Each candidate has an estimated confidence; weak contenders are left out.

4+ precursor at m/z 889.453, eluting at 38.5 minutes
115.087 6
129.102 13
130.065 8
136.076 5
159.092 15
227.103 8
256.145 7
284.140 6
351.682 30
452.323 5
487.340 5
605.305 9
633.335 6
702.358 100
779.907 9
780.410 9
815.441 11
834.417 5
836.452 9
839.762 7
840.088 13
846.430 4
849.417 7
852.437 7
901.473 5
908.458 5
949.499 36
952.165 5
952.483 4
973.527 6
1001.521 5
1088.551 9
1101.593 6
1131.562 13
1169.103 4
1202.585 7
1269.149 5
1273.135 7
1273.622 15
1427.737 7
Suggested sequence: KPILWYDINKSYYHKGETVMSWLPGEFPR
Confidence: low, 60%
Could also be: anything else, low, 40%
Peaks accounted for: y6 = 702.36; y6++ = 351.68; immonium W = 159.09; y7 = 815.44; y5 = 605.31; y9 = 1088.55; y8 = 1001.52; b4 = 452.32; immonium Y = 136.08

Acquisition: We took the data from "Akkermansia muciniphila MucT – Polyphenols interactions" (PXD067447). The sample derives from Akkermansia muciniphila ATCC BAA-835. The sample: strain: MucT (ATCC BAA-835); material: cells; medium: basal medium; treatment: vehicle control; time: 21 h. Digest: trypsin. Fragmentation by HCD; spectra measured on Orbitrap Exploris 480.